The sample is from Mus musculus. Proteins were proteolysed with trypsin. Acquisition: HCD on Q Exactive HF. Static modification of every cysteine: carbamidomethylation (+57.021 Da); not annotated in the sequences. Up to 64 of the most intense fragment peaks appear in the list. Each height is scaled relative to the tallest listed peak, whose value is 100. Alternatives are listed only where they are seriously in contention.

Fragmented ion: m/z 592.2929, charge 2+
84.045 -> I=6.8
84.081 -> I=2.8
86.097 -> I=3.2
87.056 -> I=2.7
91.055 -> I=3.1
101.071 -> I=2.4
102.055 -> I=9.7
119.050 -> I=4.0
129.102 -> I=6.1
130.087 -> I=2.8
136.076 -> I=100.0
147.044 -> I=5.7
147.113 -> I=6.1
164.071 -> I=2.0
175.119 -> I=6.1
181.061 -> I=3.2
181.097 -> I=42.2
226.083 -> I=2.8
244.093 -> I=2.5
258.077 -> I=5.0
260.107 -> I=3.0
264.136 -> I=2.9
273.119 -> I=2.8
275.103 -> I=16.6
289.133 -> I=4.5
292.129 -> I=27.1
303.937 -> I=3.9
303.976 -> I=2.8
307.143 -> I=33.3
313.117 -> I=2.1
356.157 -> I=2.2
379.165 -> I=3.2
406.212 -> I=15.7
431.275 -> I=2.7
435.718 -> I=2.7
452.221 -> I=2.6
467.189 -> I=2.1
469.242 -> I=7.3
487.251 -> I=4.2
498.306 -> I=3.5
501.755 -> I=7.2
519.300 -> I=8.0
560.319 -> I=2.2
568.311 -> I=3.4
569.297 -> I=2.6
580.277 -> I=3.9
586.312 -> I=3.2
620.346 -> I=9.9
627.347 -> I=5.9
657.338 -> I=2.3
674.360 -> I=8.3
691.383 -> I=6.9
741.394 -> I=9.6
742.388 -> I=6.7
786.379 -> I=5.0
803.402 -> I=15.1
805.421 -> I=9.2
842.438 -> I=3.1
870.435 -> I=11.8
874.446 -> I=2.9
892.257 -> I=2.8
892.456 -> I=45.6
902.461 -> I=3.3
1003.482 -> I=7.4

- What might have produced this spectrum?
  YQSNATLVCK
Estimated confidence: 99%

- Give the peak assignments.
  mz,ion
136.076,immonium Y
892.456,y8
307.143,y2
292.129,b2
275.103,b2-NH3
406.212,y3
620.346,y5
805.421,y7
674.360,y6-NH3
519.300,y4
1003.482,y9-NH3
501.755,y9-H2O^2
691.383,y6
84.045,immonium Q-NH3
129.102,y1-H2O
147.113,y1
289.133,y2-H2O
379.165,b3
86.097,immonium L/I
260.107,int(VC)
264.136,a2
874.446,y8-H2O
84.081,immonium K-NH3
130.087,y1-NH3
273.119,int(SNA)
87.056,immonium N
101.071,immonium Q
Another precursor seems to contribute: VRELENEVENEQKR/3 at m/z 591.30, with y1 175.119, y3 431.275, b4 498.306, y4 560.319, b5 627.347, b6 741.394, y6 803.402, b7 870.435